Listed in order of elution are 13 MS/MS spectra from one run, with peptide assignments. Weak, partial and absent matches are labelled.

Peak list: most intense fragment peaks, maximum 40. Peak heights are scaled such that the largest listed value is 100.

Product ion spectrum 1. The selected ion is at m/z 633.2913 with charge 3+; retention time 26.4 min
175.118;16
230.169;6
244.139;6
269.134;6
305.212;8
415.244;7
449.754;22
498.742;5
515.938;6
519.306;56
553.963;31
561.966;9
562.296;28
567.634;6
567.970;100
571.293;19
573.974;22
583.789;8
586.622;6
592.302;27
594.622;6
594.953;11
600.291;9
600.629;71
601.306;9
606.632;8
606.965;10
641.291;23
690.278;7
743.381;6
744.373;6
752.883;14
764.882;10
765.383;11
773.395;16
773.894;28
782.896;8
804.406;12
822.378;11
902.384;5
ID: [+304.2071]-VDGPRS[+79.9663]PSYGRS[+79.9663]R
Reliability: 75%
Other candidates: [+304.2071]-VDGPRS[+79.9663]PS[+79.9663]YGRSR, 10%
The fragments leave the site open.
Ions assigned for the leading candidate: 600.629: precursor-H3PO4^3+, 519.306: b2, 641.291: y11-H3PO4^2+, 449.754: b6-H3PO4^2+, 175.118: y1, 804.406: y7-H3PO4, 305.212: intact tag, 690.278: y11^2+, 415.244: b5^2+, 244.139: y2-H3PO4, 902.384: y7, 498.742: b6^2+

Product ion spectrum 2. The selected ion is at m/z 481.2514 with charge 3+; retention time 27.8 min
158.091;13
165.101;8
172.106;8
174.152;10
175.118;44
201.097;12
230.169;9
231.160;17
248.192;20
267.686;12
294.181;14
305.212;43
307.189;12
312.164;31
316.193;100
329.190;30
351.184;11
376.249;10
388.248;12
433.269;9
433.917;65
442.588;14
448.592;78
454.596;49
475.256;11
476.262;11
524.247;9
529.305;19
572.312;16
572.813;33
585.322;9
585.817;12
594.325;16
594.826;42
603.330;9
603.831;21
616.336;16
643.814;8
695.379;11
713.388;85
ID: [+304.2071]-RTS[+79.9663]PSSLPGR
Reliability: 95%
Other candidates: n/a
Modified residues: a TMTpro tag on the N-terminus and phosphorylation on S3; Calculated monoisotopic mass: 1440.7411 Da; Explained intensity: 52%; Protein match: Transmembrane protein 201 (TMEM201, Q5SNT2); Taxon: Homo sapiens
Ions assigned: 316.193: b3-H3PO4^2+, 713.388: y7, 448.592: precursor-H3PO4^3+, 175.118: y1, 305.212: intact tag, 312.164: y3-NH3, 329.190: y3, 529.305: y5, 231.160: b1^2+, 616.336: y6, 158.091: y1-NH3, 695.379: y7-H2O, 165.101: y3^2+

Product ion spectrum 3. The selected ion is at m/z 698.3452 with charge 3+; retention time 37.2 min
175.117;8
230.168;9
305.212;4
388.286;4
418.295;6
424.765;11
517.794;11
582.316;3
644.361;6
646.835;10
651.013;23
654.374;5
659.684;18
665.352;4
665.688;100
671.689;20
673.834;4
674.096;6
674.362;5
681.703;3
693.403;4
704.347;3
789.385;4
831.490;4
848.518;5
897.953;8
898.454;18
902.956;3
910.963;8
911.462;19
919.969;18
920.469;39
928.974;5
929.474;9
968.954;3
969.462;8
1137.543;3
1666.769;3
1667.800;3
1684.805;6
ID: [+304.2071]-LTS[+79.9663]DEEGEPSGK[+304.2071]R
Reliability: 70%
Other candidates: [+304.2071]-LT[+79.9663]SDEEGEPSGK[+304.2071]R, 30%
The fragments leave the site open.
Ions assigned for the leading candidate: 665.688: precursor-H3PO4^3+, 424.765: y5^2+, 517.794: y7^2+, 646.835: y9^2+, 910.963: b12-H3PO4^2+, 175.117: y1, 418.295: b1, 848.518: y5, 305.212: intact tag, 789.385: y12-H3PO4^2+, 831.490: y5-NH3, 704.347: y10^2+, 582.316: y8^2+

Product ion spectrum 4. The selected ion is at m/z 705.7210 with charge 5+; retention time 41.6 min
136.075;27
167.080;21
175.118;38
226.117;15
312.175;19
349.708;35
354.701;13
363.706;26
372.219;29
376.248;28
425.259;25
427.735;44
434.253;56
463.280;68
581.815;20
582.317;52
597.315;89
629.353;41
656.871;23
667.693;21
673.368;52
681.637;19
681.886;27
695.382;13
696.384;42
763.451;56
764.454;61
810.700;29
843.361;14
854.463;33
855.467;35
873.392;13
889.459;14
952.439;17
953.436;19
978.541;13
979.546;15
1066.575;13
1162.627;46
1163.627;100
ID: [+304.2071]-EYVNS[+79.9663]TSEESHDEDEIRPVQQQDLHR
Reliability: 55%
Other candidates: [+304.2071]-EYVNSTS[+79.9663]EESHDEDEIRPVQQQDLHR, 10%; [+304.2071]-EYVNST[+79.9663]SEESHDEDEIRPVQQQDLHR, 10%; [+304.2071]-EYVNSTSEES[+79.9663]HDEDEIRPVQQQDLHR, 10%
The fragments leave the site open.
Ions assigned for the leading candidate: 597.315: b2, 434.253: b1, 696.384: b3, 175.118: y1, 136.075: Imm-Y, 425.259: y3, 312.175: y2, 695.382: y11^2+

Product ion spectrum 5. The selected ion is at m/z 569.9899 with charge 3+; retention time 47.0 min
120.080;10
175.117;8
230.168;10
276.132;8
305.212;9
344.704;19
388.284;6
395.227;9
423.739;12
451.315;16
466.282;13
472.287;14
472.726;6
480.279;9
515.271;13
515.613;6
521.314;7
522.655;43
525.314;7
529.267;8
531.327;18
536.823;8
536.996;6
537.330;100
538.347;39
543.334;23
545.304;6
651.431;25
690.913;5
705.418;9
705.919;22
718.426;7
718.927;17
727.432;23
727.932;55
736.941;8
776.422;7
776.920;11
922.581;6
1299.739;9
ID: [+304.2071]-RGTS[+79.9663]TGIISK[+304.2071]
Reliability: 90%
Other candidates: [+304.2071]-RGT[+79.9663]STGIISK[+304.2071], 10%
The fragments leave the site open.
Modified residues: a TMTpro tag on the N-terminus, phosphorylation on S4 and a TMTpro tag on K10; Calculated monoisotopic mass: 1706.9577 Da; Explained intensity: 42%
Ions assigned for the leading candidate: 537.330: precursor-H3PO4^3+, 538.347: y2, 651.431: y3, 344.704: b4-H3PO4^2+, 451.315: y1, 423.739: b6-H3PO4^2+, 305.212: intact tag, 480.279: b7-H3PO4^2+, 395.227: b5-H3PO4^2+, 529.267: b7^2+, 536.823: b8-H3PO4^2+, 922.581: y6, 472.726: b6^2+

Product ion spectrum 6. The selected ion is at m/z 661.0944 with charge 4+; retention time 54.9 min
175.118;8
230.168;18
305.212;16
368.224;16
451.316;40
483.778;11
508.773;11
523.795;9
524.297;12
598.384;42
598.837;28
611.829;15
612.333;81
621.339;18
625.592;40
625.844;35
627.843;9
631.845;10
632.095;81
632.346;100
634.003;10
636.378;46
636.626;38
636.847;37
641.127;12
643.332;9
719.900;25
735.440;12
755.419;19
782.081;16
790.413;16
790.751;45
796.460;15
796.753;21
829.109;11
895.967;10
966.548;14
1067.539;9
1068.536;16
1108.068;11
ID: [+304.2071]-NK[+304.2071]TEDLEATS[+79.9663]EHFK[+304.2071]
Reliability: 65%
Other candidates: [+304.2071]-NK[+304.2071]TEDLEAT[+79.9663]SEHFK[+304.2071], 20%
The fragments leave the site open.
Ions assigned for the leading candidate: 598.384: y2, 451.316: y1, 598.837: b5^2+, 719.900: b7^2+, 755.419: b8^2+, 305.212: intact tag, 368.224: y3^2+, 735.440: y3

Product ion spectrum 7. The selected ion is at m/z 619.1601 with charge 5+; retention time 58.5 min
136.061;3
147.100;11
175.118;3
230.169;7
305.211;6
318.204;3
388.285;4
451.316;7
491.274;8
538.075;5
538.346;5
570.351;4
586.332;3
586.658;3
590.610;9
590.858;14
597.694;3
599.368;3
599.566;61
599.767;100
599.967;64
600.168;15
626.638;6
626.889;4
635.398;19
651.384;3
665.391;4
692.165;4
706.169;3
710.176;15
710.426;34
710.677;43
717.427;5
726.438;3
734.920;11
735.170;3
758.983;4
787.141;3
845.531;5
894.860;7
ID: [+304.2071]-ADSRES[+79.9663]LK[+304.2071]PAAK[+304.2071]PLPSK[+304.2071]
Reliability: 50%
Other candidates: [+304.2071]-ADS[+79.9663]RESLK[+304.2071]PAAK[+304.2071]PLPSK[+304.2071], 40%
The fragments leave the site open.
Ions assigned for the leading candidate: 599.767: precursor-H3PO4^5+ 13C, 599.967: precursor-H3PO4^5+ 13C2, 599.566: precursor-H3PO4^5+, 635.398: y3, 600.168: precursor-H3PO4^5+ 13C3, 491.274: b2, 451.316: y1, 305.211: intact tag, 845.531: y5, 538.346: y2, 758.983: y9^2+, 318.204: y3^2+

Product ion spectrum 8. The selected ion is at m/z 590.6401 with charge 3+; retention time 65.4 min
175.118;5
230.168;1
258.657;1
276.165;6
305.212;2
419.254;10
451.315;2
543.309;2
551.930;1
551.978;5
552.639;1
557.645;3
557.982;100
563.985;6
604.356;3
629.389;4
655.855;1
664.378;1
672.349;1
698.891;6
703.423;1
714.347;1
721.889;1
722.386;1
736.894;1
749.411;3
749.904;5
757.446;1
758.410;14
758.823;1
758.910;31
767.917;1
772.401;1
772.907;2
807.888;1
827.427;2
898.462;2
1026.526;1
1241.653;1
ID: [+304.2071]-GGPLQALTRES[+79.9663]TR
Reliability: 90%
Other candidates: [+304.2071]-GGPLQALT[+79.9663]RESTR, 5%
The fragments leave the site open.
Modified residues: a TMTpro tag on the N-terminus and phosphorylation on S11; Calculated monoisotopic mass: 1768.9158 Da; Explained intensity: 60%; Protein match: Lamina-associated polypeptide 2, isoforms beta/gamma (TMPO, P42167); Taxon: Homo sapiens
Ions assigned for the leading candidate: 557.982: precursor-H3PO4^3+, 419.254: b2, 276.165: y2, 698.891: b11-H3PO4^2+, 175.118: y1, 629.389: b4, 749.411: b12-H3PO4^2+, 305.212: intact tag, 757.446: b5, 664.378: b10^2+, 655.855: y12-H3PO4^2+

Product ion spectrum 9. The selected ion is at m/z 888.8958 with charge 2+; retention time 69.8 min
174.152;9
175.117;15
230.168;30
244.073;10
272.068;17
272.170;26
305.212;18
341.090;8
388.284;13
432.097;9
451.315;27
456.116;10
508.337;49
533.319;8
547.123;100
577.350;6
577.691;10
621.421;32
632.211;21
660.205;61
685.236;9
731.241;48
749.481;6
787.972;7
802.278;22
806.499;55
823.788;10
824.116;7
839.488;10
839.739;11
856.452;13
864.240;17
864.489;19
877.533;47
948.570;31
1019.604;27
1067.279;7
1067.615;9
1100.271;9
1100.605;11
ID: [+42.0106]-S[+79.9663]C[+57.0215]C[+57.0215]DLAAAGQLGK[+304.2071]
Reliability: 99%
Other candidates: n/a
Modified residues: acetylation on the N-terminus, phosphorylation on S1, carbamidomethylation on C2, carbamidomethylation on C3 and a TMTpro tag on K13; Calculated monoisotopic mass: 1775.7908 Da; Explained intensity: 64%
Ions assigned: 547.123: b4-H3PO4, 660.205: b5-H3PO4, 806.499: y5, 508.337: y2, 731.241: b6-H3PO4, 877.533: y6, 621.421: y3, 948.570: y7, 1019.604: y8, 451.315: y1, 802.278: b7-H3PO4, 305.212: intact tag, 272.068: b2-H3PO4, 432.097: b3-H3PO4, 749.481: y4

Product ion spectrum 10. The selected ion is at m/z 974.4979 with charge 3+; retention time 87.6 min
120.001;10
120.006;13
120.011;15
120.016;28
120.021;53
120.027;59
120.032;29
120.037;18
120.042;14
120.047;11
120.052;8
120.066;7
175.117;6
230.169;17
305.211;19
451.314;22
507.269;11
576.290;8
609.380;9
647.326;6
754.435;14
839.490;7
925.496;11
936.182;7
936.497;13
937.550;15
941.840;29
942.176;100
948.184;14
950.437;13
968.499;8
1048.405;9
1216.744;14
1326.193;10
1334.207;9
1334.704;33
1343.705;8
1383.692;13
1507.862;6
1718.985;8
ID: [+304.2071]-SDS[+79.9663]ASSEPVGIYQGFEK[+304.2071]K[+304.2071]
Reliability: 65%
Other candidates: [+304.2071]-SDSAS[+79.9663]SEPVGIYQGFEK[+304.2071]K[+304.2071], 15%; [+304.2071]-SDSASS[+79.9663]EPVGIYQGFEK[+304.2071]K[+304.2071], 10%
The fragments leave the site open.
Protein match: Protein kinase C delta type (PRKCD, Q05655); Taxon: Homo sapiens
Ions assigned for the leading candidate: 941.840: precursor-H3PO4^3+, 451.314: y1, 305.211: intact tag, 937.550: y11^2+, 754.435: y7^2+, 1216.744: y5, 950.437: b7-H3PO4, 507.269: b2, 1048.405: b7, 968.499: precursor-H2O^3+, 576.290: b3-H3PO4, 839.490: y9^2+, 647.326: b4-H3PO4, 1507.862: y7

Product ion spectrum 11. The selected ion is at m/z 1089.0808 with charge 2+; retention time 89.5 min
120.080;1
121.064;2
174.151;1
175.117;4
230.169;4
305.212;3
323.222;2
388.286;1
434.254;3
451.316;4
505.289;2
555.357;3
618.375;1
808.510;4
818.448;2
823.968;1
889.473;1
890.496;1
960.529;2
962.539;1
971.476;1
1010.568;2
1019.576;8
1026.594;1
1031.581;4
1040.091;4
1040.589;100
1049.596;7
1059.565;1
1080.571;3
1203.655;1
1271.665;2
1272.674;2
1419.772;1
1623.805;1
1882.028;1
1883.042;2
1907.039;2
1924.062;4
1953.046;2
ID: [+304.2071]-EALAEAALES[+79.9663]PRPALVR
Reliability: 99%
Other candidates: n/a
Modified residues: a TMTpro tag on the N-terminus and phosphorylation on S10; Calculated monoisotopic mass: 2176.1578 Da; Explained intensity: 19%; Protein match: Na(+)/H(+) exchange regulatory cofactor NHE-RF1 (NHERF1, O14745); Taxon: Homo sapiens
Ions assigned: 808.510: y7, 175.117: y1, 1040.091: precursor-H3PO4^2+, 305.212: intact tag, 1080.571: precursor-NH3^2+, 434.254: b1, 555.357: y5, 1272.674: b10-H3PO4 13C, 505.289: b2, 818.448: b5, 960.529: b7, 1271.665: b10-H3PO4, 618.375: b3

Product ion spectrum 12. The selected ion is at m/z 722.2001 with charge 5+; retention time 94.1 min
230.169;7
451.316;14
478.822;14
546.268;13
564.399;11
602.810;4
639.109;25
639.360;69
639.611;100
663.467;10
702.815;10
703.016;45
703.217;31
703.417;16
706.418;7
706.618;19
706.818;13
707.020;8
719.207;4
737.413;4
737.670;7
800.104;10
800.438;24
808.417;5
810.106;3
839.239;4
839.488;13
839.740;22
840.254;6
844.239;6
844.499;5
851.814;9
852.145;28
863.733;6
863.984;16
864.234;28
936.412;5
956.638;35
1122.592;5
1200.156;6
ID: [+304.2071]-SNGREQDLPLAEAVRPK[+304.2071]T[+79.9663]PPVVIK[+304.2071]
Reliability: 90%
Other candidates: n/a
Modified residues: a TMTpro tag on the N-terminus, a TMTpro tag on K17, phosphorylation on T18 and a TMTpro tag on K24; Calculated monoisotopic mass: 3606.0480 Da; Explained intensity: 15%; Protein match: Synapse-associated protein 1 (SYAP1, Q96A49); Taxon: Homo sapiens
Ions assigned: 956.638: y6, 478.822: y6^2+, 451.316: y1, 546.268: b7^2+, 564.399: y2, 663.467: y3, 602.810: b8^2+

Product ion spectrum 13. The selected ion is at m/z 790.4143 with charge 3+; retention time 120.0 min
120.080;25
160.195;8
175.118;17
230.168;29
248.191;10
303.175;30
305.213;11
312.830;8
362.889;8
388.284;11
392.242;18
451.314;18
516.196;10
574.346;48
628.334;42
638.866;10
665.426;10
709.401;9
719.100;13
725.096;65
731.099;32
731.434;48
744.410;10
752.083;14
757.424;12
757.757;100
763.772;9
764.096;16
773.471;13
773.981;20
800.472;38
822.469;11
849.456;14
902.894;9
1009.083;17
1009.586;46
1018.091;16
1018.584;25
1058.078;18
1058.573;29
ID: [+304.2071]-SLS[+79.9663]PLIK[+304.2071]FS[+79.9663]PVEQR
Reliability: 99%
Other candidates: n/a
Modified residues: a TMTpro tag on the N-terminus, phosphorylation on S3, a TMTpro tag on K7 and phosphorylation on S9; Calculated monoisotopic mass: 2368.2454 Da; Explained intensity: 42%
Ions assigned: 757.757: precursor-H3PO4^3+, 574.346: b3-H3PO4, 628.334: y5, 800.472: y11-H3PO4^2+, 303.175: y2, 120.080: Imm-F, 392.242: b1, 175.118: y1, 849.456: y11^2+, 305.213: intact tag, 822.469: b9-H3PO4^2+, 638.866: y8-H3PO4^2+, 665.426: b7-H3PO4^2+

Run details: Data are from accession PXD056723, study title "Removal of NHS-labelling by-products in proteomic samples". Species listed for the study: Homo sapiens and Bos taurus. Conditions of this sample: strain: Expi293; material: cell line tryptic peptides; treatment: pooled quench conditions; extract: phosphopeptide enriched (Zr IMAC); pooled channels: Tris, hydroxylamine, methylamine quench. The protease used was trypsin. The peptide ions were fragmented by HCD; the mass spectrometer was Orbitrap Ascend.